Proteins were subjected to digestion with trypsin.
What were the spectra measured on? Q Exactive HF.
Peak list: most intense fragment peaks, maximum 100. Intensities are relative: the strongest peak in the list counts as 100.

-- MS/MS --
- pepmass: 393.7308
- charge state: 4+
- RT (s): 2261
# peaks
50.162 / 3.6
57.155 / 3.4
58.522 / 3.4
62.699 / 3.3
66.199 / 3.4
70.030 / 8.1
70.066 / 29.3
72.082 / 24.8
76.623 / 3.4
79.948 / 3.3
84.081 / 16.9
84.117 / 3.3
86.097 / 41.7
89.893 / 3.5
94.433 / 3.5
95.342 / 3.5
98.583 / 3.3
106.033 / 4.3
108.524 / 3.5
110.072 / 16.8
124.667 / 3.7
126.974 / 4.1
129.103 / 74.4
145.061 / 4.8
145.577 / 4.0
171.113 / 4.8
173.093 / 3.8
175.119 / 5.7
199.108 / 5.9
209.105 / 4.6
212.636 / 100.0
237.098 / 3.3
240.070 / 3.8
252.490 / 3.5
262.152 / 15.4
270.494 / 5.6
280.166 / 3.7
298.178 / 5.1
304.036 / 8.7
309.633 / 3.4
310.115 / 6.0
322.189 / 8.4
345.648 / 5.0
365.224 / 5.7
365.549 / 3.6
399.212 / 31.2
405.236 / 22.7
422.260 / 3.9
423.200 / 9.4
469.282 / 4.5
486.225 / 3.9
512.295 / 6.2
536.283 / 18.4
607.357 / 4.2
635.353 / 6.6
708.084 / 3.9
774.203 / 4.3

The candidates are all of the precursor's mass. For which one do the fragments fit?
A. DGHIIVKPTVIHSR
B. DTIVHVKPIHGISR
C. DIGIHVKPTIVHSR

A.

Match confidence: 99%
Marked peaks: immonium L/I 86.097, y3 399.212, immonium P 70.066, immonium V 72.082, y7^2 405.236, b5 536.283, immonium K-NH3 84.081, immonium H 110.072, y2 262.152, b4 423.200, b6 635.353, y4 512.295, b3 310.115, int(PT) 199.108, y1 175.119, y7^3 270.494, int(PTV) 298.178, int(PT-CO) 171.113, a2 145.061, y8^2 469.282, a6 607.357, int(PTV-H2O) 280.166